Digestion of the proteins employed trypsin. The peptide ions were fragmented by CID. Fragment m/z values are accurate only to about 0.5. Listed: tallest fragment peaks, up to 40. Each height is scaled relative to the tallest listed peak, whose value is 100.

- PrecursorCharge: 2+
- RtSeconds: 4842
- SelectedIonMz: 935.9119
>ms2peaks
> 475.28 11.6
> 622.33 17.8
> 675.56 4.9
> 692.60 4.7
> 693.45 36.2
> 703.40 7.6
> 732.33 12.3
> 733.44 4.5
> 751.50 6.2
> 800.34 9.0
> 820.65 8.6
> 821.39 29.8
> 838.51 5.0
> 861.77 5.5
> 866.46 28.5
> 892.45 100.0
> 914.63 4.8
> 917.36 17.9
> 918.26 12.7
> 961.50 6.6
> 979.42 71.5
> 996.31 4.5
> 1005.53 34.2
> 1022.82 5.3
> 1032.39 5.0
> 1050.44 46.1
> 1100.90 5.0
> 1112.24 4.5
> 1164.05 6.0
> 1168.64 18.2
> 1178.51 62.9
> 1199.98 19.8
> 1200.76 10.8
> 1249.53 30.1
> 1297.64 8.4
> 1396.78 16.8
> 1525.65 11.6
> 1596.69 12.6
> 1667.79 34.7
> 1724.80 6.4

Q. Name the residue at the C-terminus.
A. Glutamine, i.e. Q.

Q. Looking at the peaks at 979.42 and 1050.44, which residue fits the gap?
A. Delta = 71.02; match: alanine (A) (residue mass 71.04).

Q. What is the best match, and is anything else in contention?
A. EEWEEYIAQAFEAAGQ
Reliability: high

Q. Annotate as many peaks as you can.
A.
| m/z | ion |
|---|---|
| 475.28 | y5 |
| 622.33 | y6 |
| 693.45 | y7 |
| 703.40 | b5 |
| 821.39 | y8 |
| 838.51 | a6 |
| 866.46 | b6 |
| 892.45 | y9 |
| 961.50 | b7-H2O |
| 979.42 | b7 |
| 1005.53 | y10 |
| 1032.39 | b8-H2O |
| 1050.44 | b8 |
| 1168.64 | y11 |
| 1178.51 | b9 |
| 1249.53 | b10 |
| 1297.64 | y12 |
| 1396.78 | b11 |
| 1525.65 | b12 |
| 1596.69 | b13 |
| 1667.79 | b14 |

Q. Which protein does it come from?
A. AhpC/TSA family protein (SAMN02745229_03741, A0A1M6EJ78, Butyrivibrio fibrisolvens), residues 380 to 395.

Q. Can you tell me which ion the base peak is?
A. You are looking at y9 at m/z 892.45, which corresponds to the last 9 residues (AQAFEAAGQ), charge 1+.